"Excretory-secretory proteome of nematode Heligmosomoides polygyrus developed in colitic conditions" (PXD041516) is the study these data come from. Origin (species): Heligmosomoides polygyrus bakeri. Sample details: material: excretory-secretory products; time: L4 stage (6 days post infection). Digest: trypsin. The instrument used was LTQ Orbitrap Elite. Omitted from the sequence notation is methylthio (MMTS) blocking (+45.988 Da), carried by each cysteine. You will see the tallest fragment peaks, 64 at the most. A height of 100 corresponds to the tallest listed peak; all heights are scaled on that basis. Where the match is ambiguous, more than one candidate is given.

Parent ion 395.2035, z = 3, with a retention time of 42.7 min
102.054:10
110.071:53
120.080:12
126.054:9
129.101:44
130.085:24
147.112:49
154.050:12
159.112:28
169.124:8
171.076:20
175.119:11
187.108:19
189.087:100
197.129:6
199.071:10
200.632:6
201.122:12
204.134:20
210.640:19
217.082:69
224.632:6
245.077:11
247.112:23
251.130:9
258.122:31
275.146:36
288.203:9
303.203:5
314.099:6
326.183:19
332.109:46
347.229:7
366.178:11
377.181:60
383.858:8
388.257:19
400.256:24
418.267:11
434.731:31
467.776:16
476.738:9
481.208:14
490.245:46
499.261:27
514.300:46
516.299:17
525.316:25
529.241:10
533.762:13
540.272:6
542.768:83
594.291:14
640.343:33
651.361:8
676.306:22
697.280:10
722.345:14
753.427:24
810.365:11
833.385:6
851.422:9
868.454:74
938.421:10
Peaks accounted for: 147.11 = y1 | 388.26 = y3 | 525.32 = y4 | 640.34 = y5 | 753.43 = y6 | 868.45 = y7 | 434.73 = y7^2+ | 542.77 = y9^2+ | 187.11 = b2 | 129.10 = y1-H2O | 130.09 = y1-NH3 | 851.42 = y7-NH3 | 490.25 = y8-H2O^2+ | 533.76 = y9-H2O^2+ | 159.11 = a2 | 314.10 = internal SED-H2O | 332.11 = internal SED | 366.18 = internal LDH | 481.21 = internal DLDH | 102.05 = immonium E | 110.07 = immonium H
Putative peptide: VSEDLDHLQK
How sure: confident, 99%
Molecular formula: C50H82N14O19
Monoisotopic mass: 1182.5881 Da
Cleavages seen: 8 of 9
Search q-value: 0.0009
Protein: 4-hydroxyphenylpyruvate dioxygenase (HPBE_LOCUS8849, A0A183FN18)
Measured neutral mass: 1182.589 Da
Order not shown by the fragments: L8-Q9